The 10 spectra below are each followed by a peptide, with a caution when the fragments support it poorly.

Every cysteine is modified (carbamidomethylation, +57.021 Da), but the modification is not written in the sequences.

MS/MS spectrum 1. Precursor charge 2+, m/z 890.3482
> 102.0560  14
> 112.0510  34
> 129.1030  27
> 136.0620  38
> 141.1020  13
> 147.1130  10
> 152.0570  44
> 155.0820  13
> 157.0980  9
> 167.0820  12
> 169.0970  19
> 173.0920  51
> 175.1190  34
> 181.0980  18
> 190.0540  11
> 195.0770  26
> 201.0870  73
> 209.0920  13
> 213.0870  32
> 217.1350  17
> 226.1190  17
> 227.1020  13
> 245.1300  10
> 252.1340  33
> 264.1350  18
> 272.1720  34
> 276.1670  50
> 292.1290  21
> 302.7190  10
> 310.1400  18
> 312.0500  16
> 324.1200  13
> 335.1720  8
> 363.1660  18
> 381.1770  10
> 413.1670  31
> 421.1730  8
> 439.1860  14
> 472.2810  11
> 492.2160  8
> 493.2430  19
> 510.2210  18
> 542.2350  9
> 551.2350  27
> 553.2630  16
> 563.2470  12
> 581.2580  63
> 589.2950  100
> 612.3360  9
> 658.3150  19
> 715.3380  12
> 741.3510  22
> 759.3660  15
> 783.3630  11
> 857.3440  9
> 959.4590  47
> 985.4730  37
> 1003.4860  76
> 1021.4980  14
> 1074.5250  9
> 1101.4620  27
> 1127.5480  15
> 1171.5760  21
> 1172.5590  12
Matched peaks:
175.1190,y1 +R
276.1670,y2 +T
589.2950,y5 +PSE
857.3440,y7 +TS[Phospho]
1101.4620,y9 +PF
551.2350,y9 2+
201.0870,b2 +AE
658.3150,y6-H3PO4
759.3660,y7-H3PO4
1003.4860,y9-H3PO4
542.2350,y9-H2O 2+
1074.5250,y10-H3PO4
1171.5760,y11-H3PO4
413.1670,b4-H3PO4
510.2210,b5-H3PO4
581.2580,b6-H3PO4
173.0920,a2
141.1020,PA-CO internal
169.0970,PA internal
217.1350,PF-CO internal
245.1300,PF internal
102.0560,immonium E
Putative peptide: AEET[Phospho]PAPFTS[Phospho]PSETR
Probability: 98%
Modifications: phosphorylation on T4 and phosphorylation on S10 | Chemical formula: C69H108N18O33P2 | Calculated monoisotopic mass: 1778.6801 Da | Residues whose order the peaks leave open: A1-E2, E3-A6, P7-F8, T9-S10, P11-E13

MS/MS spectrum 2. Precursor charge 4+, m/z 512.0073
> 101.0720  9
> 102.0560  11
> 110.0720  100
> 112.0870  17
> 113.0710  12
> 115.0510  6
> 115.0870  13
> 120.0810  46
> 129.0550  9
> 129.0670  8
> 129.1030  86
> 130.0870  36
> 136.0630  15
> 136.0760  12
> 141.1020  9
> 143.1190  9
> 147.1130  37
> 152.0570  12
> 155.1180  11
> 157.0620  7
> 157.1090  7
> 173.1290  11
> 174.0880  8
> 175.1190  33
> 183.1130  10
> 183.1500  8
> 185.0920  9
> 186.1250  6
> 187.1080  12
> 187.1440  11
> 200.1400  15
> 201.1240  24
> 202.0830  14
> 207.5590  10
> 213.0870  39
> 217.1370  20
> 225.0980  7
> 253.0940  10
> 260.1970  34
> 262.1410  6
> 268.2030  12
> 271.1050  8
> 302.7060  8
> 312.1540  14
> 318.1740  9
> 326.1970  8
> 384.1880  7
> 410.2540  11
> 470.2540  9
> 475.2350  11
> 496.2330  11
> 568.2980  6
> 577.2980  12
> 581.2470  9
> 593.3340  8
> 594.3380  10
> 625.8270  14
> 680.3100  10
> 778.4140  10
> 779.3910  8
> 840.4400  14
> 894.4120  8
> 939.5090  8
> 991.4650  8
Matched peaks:
147.1130,y1 +K
260.1970,y2 +L
840.4400,y7
939.5090,y8 +V
470.2540,y8 2+
577.2980,y10 2+ +DV
625.8270,y11 2+ +P
202.0830,b2 +NS
129.1030,y1-H2O
130.0870,y1-NH3
568.2980,y10-H2O 2+
271.1050,b3-H3PO4
384.1880,b4-H3PO4
174.0880,a2
312.1540,PDV internal
110.0720,immonium H
112.0870,immonium R-NH3
Putative peptide: NSS[Phospho]LLSLPDVVGDRHDLK
Probability: 60%
Competing matches: NSSLLS[Phospho]LPDVVGDRHDLK [35%]
Positional isomers that this scan does not fully resolve.

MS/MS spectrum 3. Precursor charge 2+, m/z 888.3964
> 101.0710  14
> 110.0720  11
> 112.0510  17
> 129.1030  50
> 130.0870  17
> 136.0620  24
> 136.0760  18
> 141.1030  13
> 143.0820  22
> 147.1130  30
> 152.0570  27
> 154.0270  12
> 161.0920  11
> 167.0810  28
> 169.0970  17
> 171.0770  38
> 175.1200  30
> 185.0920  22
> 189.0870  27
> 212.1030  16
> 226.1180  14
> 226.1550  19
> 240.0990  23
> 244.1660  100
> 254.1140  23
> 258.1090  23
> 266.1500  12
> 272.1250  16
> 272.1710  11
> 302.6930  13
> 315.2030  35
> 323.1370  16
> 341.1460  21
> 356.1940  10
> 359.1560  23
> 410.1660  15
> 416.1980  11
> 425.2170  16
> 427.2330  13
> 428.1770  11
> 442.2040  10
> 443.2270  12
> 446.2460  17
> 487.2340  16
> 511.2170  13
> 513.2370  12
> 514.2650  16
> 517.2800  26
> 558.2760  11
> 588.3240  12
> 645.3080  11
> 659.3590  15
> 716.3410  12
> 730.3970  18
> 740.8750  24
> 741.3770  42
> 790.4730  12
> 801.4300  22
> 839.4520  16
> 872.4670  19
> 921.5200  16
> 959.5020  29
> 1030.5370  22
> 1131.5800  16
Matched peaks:
147.1130,y1 +K
244.1660,y2 +P
315.2030,y3 +A
446.2460,y4 +M
517.2800,y5 +A
588.3240,y6 +A
659.3590,y7 +A
730.3970,y8 +A
801.4300,y9 +A
872.4670,y10 +A
959.5020,y11 +S
1030.5370,y12 +A
1131.5800,y13 +T
189.0870,b2 +TS
129.1030,y1-H2O
130.0870,y1-NH3
226.1550,y2-H2O
171.0770,b2-H2O
272.1250,b3-H3PO4
359.1560,b4-H3PO4
161.0920,a2
Putative peptide: TST[Phospho]SSTTASAAAAAAMAPK
Probability: 25%
Competing matches: TSTSS[Phospho]TTASAAAAAAMAPK [20%]; TSTS[Phospho]STTASAAAAAAMAPK [20%]; TSTSST[Phospho]TASAAAAAAMAPK [10%]
Positional isomers that this scan does not fully resolve.

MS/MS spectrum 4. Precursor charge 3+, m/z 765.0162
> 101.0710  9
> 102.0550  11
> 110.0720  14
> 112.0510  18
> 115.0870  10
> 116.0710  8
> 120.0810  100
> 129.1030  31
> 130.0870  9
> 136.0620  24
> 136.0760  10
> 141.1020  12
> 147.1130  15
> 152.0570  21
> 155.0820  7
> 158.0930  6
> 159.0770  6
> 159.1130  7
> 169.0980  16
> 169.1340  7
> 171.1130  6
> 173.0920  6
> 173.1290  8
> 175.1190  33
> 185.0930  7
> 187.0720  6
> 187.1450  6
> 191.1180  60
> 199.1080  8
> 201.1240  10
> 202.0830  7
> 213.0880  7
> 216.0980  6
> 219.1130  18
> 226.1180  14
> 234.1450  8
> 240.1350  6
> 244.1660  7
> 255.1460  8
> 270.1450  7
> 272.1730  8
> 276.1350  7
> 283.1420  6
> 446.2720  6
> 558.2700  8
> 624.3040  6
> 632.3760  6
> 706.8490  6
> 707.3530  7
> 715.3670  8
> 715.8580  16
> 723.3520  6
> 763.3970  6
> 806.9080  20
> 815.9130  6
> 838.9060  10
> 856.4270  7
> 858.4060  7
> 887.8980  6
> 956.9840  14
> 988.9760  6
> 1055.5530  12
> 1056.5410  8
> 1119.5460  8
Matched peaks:
175.1190,y1 +R
446.2720,y4 +ASL
632.3760,y6 +SV
1119.5460,y10
887.8980,y16 2+
219.1130,b2 +AF
276.1350,b3 +G
158.0930,y1-NH3
1055.5530,y10-CH4SO
838.9060,y16-H3PO4 2+
988.9760,y20-H3PO4 2+
191.1180,a2
202.0830,GGS internal
102.0550,immonium E
120.0810,immonium F
Putative peptide: AFGGSVSSGSRT[Phospho]PENM[Oxidation]SVASLR
Probability: 50%
Competing matches: AFGGSVSSGS[Phospho]RTPENM[Oxidation]SVASLR [15%]; AFGGSVS[Phospho]SGSRTPENM[Oxidation]SVASLR [10%]; AFGGSVSS[Phospho]GSRTPENM[Oxidation]SVASLR [10%]
Positional isomers that this scan does not fully resolve.

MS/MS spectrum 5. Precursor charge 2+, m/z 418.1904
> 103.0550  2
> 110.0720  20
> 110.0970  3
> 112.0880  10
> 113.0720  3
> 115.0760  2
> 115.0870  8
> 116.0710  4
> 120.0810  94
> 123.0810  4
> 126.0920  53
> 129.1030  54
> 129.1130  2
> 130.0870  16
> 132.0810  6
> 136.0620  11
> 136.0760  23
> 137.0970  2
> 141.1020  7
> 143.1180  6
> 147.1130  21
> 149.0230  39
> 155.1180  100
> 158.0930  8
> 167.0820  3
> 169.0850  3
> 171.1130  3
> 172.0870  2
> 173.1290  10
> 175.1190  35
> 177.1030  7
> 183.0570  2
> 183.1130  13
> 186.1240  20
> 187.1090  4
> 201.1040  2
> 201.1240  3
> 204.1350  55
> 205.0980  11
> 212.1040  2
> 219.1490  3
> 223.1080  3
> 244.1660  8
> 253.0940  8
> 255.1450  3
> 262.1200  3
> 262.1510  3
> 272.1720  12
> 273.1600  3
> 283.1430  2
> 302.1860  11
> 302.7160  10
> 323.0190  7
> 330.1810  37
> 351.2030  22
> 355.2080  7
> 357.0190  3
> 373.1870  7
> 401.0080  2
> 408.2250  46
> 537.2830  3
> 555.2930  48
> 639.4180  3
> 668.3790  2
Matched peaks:
147.1130,y1 +K
204.1350,y2 +G
351.2030,y3 +F
408.2250,y4 +G
555.2930,y5 +F
668.3790,y6 +L
129.1030,y1-H2O
130.0870,y1-NH3
186.1240,y2-H2O
187.1090,y2-NH3
183.1130,b2-H3PO4
330.1810,b3-H3PO4
253.0940,a2
262.1200,GFG internal
120.0810,immonium F
Putative peptide: S[Phospho]LFGFGK
Probability: 99%
Modifications: phosphorylation on S1 | Chemical formula: C37H55N8O12P | Calculated monoisotopic mass: 834.3677 Da | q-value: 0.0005 | Residues whose order the peaks leave open: none

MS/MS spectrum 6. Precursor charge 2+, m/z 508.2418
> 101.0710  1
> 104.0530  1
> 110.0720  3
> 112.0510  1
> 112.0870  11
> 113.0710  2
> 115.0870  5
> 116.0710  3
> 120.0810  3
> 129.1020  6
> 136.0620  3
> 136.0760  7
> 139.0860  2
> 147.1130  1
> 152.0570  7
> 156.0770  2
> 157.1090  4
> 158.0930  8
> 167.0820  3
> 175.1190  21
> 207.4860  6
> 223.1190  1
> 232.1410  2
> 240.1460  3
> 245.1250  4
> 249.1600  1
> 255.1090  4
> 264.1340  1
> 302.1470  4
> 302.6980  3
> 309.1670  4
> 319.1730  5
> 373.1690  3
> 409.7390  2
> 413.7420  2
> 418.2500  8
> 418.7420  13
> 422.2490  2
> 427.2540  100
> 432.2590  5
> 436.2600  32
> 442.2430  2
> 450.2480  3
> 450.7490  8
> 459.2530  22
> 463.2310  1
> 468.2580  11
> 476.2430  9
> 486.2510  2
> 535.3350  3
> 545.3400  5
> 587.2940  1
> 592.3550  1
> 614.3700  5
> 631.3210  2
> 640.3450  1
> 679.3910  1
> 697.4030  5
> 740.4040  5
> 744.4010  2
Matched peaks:
175.1190,y1 +R
319.1730,y3 +GS
432.2590,y4 +L
545.3400,y5 +I
157.1090,y1-H2O
158.0930,y1-NH3
245.1250,y2-NH3
302.1470,y3-NH3
614.3700,y6-H3PO4
240.1460,b2-CH4SO
373.1690,b3-H3PO4
486.2510,b4-H3PO4
459.2530,p-H3PO4 2+
476.2430,p-CH4SO 2+
104.0530,immonium M
112.0870,immonium R-NH3
Putative peptide: RM[Oxidation]S[Phospho]ILGSR
Probability: 99%
Modifications: oxidation on M2 and phosphorylation on S3 | Chemical formula: C37H71N14O15PS | Calculated monoisotopic mass: 1014.4682 Da | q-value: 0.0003 | Residues whose order the peaks leave open: R1-S3, G6-S7

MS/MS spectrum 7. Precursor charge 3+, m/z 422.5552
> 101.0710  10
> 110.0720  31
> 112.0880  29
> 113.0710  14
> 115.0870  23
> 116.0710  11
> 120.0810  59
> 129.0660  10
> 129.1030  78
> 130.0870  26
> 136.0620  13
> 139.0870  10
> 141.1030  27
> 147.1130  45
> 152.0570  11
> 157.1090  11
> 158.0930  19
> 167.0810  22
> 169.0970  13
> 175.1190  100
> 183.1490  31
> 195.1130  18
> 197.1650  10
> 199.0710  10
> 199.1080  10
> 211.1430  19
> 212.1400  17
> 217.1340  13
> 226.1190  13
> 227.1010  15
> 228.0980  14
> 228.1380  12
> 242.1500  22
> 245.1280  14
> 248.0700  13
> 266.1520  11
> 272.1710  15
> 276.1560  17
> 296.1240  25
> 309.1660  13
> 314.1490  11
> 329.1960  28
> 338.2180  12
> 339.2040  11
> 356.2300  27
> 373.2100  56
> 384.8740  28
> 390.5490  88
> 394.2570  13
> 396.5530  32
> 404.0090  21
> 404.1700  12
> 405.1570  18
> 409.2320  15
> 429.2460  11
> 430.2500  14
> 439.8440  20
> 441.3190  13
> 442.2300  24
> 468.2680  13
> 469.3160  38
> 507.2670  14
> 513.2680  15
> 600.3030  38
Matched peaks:
147.1130,y1 +K
276.1560,y2 +E
373.2100,y3 +P
356.2300,b3 +KVQ
469.3160,b4 +I
129.1030,y1-H2O
130.0870,y1-NH3
442.2300,y4-H3PO4
513.2680,y5-H3PO4
600.3030,y6-H3PO4
211.1430,b2-NH3
338.2180,b3-H2O
339.2040,b3-NH3
441.3190,a4
101.0710,immonium Q
Putative peptide: KVQIVSAS[Phospho]PEK
Probability: 95%
Modifications: phosphorylation on S8 | Chemical formula: C52H93N14O20P | Calculated monoisotopic mass: 1264.6428 Da | Residues whose order the peaks leave open: K1-Q3, V5-S8

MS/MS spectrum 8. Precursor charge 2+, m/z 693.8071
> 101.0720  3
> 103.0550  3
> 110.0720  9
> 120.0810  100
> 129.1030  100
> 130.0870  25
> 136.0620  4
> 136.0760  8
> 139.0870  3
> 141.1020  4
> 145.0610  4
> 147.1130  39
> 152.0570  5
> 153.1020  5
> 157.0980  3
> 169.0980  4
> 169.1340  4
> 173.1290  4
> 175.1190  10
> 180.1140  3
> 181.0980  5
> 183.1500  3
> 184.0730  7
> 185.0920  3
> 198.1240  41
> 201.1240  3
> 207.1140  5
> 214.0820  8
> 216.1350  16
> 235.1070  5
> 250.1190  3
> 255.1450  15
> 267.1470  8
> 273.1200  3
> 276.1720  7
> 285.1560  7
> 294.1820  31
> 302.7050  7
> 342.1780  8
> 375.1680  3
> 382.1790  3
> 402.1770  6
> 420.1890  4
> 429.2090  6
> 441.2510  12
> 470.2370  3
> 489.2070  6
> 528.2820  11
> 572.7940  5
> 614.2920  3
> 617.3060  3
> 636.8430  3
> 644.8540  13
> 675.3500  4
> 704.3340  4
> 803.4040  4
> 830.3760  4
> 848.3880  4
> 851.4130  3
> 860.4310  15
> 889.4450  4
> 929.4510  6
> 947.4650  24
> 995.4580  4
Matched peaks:
147.1130,y1 +K
294.1820,y2 +F
441.2510,y3 +F
528.2820,y4 +S
675.3500,y5 +F
803.4040,y7 +GA
860.4310,y8 +G
947.4650,y9 +S
145.0610,b2 +SG
129.1030,y1-H2O
130.0870,y1-NH3
276.1720,y2-H2O
929.4510,y9-H2O
572.7940,y11-H3PO4 2+
214.0820,b3-H3PO4
342.1780,b4-H3PO4
429.2090,b5-H3PO4
614.2920,b8-H3PO4
848.3880,b10-H3PO4
995.4580,b11-H3PO4
198.1240,KS-H2O internal
207.1140,FS-CO internal
216.1350,KS internal
235.1070,FS internal
273.1200,SGGA internal
382.1790,FSF internal
120.0810,immonium F
Putative peptide: SGS[Phospho]KSGGAFSFFK
Probability: 98%
Modifications: phosphorylation on S3 | Chemical formula: C60H88N15O21P | Calculated monoisotopic mass: 1385.6017 Da | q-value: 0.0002 | Residues whose order the peaks leave open: S1-G2, S3-K4, G7-A8

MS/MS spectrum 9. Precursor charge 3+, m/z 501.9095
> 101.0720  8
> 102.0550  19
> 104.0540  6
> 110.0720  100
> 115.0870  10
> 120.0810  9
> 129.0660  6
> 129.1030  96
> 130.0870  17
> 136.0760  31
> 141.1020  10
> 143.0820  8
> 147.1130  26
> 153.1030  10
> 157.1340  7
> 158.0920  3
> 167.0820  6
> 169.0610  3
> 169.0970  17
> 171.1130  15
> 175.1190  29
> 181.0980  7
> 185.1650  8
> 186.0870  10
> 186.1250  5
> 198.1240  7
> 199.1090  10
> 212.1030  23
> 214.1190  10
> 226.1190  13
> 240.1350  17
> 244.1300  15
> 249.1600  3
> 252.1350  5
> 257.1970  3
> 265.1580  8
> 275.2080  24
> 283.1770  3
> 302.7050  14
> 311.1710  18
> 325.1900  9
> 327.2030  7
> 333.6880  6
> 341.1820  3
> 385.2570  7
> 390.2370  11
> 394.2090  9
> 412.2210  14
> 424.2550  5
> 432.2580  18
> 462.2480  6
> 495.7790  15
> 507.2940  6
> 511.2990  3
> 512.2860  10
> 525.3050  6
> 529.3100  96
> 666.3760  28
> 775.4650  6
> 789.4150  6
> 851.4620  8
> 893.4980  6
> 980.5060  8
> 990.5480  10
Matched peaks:
175.1190,y1 +R
432.2580,y4 +SGI
529.3100,y5 +P
265.1580,y5 2+
666.3760,y6 +H
333.6880,y6 2+
893.4980,y8 +NL
990.5480,y9 +P
495.7790,y9 2+
158.0920,y1-NH3
511.2990,y5-H2O
512.2860,y5-NH3
198.1240,b2-H2O
199.1090,b2-NH3
143.0820,b3-H3PO4 2+
325.1900,PNL internal
462.2480,PNLH internal
104.0540,immonium M
110.0720,immonium H
Putative peptide: KSS[Phospho]MPNLHPSGIR
Probability: 55%
Competing matches: KS[Phospho]SMPNLHPSGIR [45%]
Positional isomers that this scan does not fully resolve.

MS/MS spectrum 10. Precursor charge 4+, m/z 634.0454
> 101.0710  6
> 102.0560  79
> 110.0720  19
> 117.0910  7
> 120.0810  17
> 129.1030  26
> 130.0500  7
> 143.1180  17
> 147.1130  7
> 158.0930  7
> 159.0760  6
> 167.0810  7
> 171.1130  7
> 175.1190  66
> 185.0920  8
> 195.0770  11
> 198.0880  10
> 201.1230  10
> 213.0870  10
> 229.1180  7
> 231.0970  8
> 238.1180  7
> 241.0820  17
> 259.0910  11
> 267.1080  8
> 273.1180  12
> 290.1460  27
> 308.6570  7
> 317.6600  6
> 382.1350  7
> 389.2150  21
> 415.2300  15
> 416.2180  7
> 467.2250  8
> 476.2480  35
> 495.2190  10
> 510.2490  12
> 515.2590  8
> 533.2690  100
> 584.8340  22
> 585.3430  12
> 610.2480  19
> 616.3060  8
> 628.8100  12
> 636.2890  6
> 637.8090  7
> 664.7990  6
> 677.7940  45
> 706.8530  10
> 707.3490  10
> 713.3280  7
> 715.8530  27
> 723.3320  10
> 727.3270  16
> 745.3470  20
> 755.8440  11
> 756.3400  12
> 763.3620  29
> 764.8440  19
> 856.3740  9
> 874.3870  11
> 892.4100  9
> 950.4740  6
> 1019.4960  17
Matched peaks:
175.1190,y1 +R
290.1460,y2 +D
389.2150,y3 +V
476.2480,y4 +S
533.2690,y5 +G
317.6600,y6 2+ +T
763.3620,y7 +E
892.4100,y8 +E
229.1180,b2 +ID
495.2190,b4 +EH
610.2480,b5 +D
723.3320,b6 +I
950.4740,b8 +AR
764.8440,b14 2+
158.0930,y1-NH3
273.1180,y2-NH3
515.2590,y5-H2O
616.3060,y6-H2O
308.6570,y6-H2O 2+
745.3470,y7-H2O
874.3870,y8-H2O
467.2250,b8-NH3 2+
1019.4960,b9-H3PO4
510.2490,b9-H3PO4 2+
637.8090,b12-H3PO4 2+
677.7940,b12-H2O 2+
727.3270,b13-H2O 2+
715.8530,b14-H3PO4 2+
755.8440,b14-H2O 2+
201.1230,a2
143.1180,GL-CO internal
159.0760,GT internal
171.1130,GL internal
213.0870,ET-H2O internal
231.0970,ET internal
241.0820,EE-H2O internal
259.0910,EE internal
267.1080,EH internal
382.1350,DEH internal
102.0560,immonium E
110.0720,immonium H
756.3400,b14-H2O 2+ isotope
Putative peptide: IDEHDIARS[Phospho]PGTVGLEETGSVDR
Probability: 95%
Modifications: phosphorylation on S9 | Chemical formula: C101H166N31O43P | Calculated monoisotopic mass: 2532.1493 Da | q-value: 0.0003 | Residues whose order the peaks leave open: I1-D2, E3-H4, A7-R8, S9-G14

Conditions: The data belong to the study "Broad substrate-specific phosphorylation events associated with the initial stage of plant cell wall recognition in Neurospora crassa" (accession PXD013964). Source organism: Neurospora crassa. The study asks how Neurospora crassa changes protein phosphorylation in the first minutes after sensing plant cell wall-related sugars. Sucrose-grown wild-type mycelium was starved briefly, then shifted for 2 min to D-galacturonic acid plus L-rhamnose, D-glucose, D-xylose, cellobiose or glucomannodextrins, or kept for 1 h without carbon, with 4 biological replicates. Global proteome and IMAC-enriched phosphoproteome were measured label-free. Mycelia lysed, reduced, alkylated, trypsin digested, C18 desalted; 200 µg peptides enriched for phosphopeptides by Fe3+-NTA IMAC; label-free LC-MS/MS on Q Exactive (HF) for global and phospho-proteome. Enzyme: trypsin.